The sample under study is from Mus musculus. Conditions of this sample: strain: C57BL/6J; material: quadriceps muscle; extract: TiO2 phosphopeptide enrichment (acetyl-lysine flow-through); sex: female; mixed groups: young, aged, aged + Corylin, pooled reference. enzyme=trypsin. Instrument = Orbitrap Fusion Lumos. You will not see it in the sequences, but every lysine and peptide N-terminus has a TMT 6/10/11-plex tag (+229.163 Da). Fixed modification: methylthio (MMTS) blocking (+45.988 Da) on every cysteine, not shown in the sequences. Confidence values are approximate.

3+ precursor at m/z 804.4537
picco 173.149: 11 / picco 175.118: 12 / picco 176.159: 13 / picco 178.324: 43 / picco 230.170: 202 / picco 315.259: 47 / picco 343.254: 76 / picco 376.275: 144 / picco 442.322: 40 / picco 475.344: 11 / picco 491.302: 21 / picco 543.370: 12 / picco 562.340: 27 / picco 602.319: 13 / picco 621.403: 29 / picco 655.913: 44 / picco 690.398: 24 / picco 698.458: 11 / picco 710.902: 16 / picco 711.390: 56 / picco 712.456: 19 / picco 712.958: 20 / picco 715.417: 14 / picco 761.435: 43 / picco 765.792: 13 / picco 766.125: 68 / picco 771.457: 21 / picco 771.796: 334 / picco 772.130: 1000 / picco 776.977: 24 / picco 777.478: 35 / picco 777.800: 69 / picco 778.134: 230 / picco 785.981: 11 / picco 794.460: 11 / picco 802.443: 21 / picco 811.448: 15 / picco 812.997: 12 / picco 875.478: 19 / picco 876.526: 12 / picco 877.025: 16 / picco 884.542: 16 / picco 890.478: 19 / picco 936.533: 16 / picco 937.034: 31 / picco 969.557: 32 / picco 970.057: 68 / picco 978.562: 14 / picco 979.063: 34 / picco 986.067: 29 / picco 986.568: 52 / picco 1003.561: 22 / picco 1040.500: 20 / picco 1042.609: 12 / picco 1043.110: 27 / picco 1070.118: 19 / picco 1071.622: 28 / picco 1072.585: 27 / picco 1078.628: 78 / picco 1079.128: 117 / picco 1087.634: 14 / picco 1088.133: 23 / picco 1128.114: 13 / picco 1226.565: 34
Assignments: 376.275: y1+ +K; 491.302: y2+ +D; 562.340: y3+ +A; 690.398: y4+ +Q; 761.435: y5+ +A; 890.478: y6+ +E; 1003.561: y7+ +L; 343.254: b1+ +I; 442.322: b2+ +V; 543.370: b3+ +T; 771.457: b5+ +NN; 884.542: b6+ +L; 621.403: b7++ +K; 1072.585: y8-H3PO4+; 715.417: y9-H3PO4++; 936.533: y13-H3PO4++; 986.067: y14-H3PO4++; 655.913: b8-H3PO4++; 712.456: b9-H3PO4++; 776.977: b10-H3PO4++; 876.526: b12-H3PO4++; 969.557: b14-H3PO4++; 315.259: a1+; 771.796: prec-H3PO4+++; 230.170: intact tag; 712.958: b9-H3PO4++ iso1; 777.478: b10-H3PO4++ iso1; 877.025: b12-H3PO4++ iso1; 937.034: y13-H3PO4++ iso1; 970.057: b14-H3PO4++ iso1; 986.568: y14-H3PO4++ iso1
Leading candidate: IVTNNLKS[Phospho]LEAQADK 99%
Modifications: phosphorylation on S8
Elemental formula: C94[13C]12H183N23[15N]3O34P
Error: -2.0 ppm
Share of listed intensity explained: 42%
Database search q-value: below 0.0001
Protein: Tropomyosin beta chain (Tpm2, P58774)
Location: 199-213
Order taken from the database: none